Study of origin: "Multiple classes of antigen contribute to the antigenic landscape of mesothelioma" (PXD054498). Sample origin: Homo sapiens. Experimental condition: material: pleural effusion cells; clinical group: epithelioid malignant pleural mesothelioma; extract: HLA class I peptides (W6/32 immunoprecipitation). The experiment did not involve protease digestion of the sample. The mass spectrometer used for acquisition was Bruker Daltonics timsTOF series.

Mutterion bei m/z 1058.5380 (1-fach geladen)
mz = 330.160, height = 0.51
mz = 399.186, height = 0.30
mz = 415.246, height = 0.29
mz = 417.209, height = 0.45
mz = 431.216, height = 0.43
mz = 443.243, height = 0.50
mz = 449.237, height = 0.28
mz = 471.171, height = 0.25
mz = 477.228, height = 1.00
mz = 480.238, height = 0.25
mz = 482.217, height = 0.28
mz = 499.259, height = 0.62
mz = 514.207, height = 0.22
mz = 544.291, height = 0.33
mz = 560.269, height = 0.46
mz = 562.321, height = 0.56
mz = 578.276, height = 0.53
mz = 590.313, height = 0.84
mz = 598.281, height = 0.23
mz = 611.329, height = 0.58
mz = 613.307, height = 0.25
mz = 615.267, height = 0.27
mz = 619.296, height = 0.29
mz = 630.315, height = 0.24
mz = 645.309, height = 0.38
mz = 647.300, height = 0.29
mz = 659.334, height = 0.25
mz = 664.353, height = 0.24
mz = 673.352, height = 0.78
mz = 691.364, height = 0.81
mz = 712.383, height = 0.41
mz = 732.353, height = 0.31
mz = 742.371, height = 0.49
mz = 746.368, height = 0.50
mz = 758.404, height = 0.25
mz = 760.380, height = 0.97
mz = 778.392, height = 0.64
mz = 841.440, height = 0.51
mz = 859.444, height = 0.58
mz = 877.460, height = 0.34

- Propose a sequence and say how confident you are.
  LTDIFTSVY
ID confidence: 99%

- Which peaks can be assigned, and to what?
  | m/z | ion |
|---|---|
| 330.160 | b3 |
| 443.243 | b4 |
| 590.313 | b5 |
| 691.364 | b6 |
| 778.392 | b7 |
| 877.460 | b8 |
| 598.281 | y5-H2O |
| 673.352 | b6-H2O |
| 760.380 | b7-H2O |
| 859.444 | b8-H2O |
| 415.246 | a4 |
| 562.321 | a5 |
| 449.237 | int(IFTS) |
| 477.228 | int(TDIF) |

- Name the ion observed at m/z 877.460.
  m/z 877.460: b8, the first 8 residues (LTDIFTSV), charge 1+.

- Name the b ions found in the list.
  b3, b4, b5, b6, b7 and b8.

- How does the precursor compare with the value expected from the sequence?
  Calc. m/z 1058.5405, error -2.3 ppm.